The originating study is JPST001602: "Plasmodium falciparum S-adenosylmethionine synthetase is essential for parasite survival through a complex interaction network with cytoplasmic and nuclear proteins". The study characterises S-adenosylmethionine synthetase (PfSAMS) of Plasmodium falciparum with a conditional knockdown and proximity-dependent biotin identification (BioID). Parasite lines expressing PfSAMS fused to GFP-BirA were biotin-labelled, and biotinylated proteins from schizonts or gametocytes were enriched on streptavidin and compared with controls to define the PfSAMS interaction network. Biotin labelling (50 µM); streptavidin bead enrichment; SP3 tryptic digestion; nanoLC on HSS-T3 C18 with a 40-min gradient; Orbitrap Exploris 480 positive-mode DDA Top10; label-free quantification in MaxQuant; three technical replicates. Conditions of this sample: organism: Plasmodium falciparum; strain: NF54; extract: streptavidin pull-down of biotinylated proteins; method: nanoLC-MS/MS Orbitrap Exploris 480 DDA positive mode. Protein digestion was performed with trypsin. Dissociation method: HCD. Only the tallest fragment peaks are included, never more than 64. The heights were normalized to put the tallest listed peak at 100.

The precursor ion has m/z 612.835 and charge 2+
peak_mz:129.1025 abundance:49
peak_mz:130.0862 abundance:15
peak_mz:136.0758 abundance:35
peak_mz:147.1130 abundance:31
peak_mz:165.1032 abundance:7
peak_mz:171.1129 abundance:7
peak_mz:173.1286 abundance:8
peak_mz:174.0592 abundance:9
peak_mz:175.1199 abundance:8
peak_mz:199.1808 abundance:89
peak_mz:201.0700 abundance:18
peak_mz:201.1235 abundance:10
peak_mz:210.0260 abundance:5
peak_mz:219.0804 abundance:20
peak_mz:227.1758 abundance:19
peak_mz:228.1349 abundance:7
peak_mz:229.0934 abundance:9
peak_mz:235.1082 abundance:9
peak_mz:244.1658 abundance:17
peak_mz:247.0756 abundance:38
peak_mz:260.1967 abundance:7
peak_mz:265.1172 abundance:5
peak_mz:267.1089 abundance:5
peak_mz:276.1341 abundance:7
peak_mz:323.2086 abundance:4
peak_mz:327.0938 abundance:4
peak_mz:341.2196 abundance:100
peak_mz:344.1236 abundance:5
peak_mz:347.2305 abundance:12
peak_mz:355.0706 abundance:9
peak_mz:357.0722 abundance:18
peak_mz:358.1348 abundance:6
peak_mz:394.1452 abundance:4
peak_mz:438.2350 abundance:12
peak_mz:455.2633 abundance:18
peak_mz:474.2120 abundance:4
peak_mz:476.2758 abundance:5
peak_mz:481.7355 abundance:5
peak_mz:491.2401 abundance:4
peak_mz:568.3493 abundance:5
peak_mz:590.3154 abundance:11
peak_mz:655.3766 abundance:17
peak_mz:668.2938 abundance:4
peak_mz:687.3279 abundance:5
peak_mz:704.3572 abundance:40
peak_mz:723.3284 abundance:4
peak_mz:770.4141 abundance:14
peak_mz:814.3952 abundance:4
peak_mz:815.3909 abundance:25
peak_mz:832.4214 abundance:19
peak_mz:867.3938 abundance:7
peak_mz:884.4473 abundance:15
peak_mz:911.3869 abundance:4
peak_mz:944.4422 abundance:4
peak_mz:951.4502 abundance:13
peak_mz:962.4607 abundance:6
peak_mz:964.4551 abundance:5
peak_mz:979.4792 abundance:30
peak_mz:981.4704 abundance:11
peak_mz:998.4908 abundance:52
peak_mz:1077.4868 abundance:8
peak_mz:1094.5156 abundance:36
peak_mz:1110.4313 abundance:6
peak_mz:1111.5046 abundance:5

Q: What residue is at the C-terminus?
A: K, lysine.

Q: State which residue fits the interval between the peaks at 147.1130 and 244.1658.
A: For a gap of 97.0528, the match is proline (P), with residue mass 97.0528.

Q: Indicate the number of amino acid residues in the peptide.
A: 11 residues in total.

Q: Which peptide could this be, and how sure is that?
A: LINNDSINPPK
Certainty: almost certain, 99%
Next best: none in contention

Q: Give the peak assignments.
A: 129.1025 = y1-H2O, 130.0862 = y1-NH3, 147.1130 = y1, 173.1286 = int(SI-CO), 199.1808 = a2, 201.1235 = int(SI), 227.1758 = b2, 228.1349 = int(IN), 229.0934 = int(NN), 244.1658 = y2, 323.2086 = b3-H2O, 341.2196 = b3, 344.1236 = int(NND), 438.2350 = b4-NH3, 455.2633 = b4, 491.2401 = y9-NH3²⁺, 568.3493 = y5, 655.3766 = y6, 770.4141 = b7, 884.4473 = b8, 981.4704 = y9-NH3, 998.4908 = y9
Further peaks fit a co-eluting peptide: MDFQNNESLK (2+), giving 247.0756 = b2, 260.1967 = y2, 347.2305 = y3, 394.1452 = b3, 476.2758 = y4, 590.3154 = y5, 704.3572 = y6, 832.4214 = y7, 979.4792 = y8, 1094.5156 = y9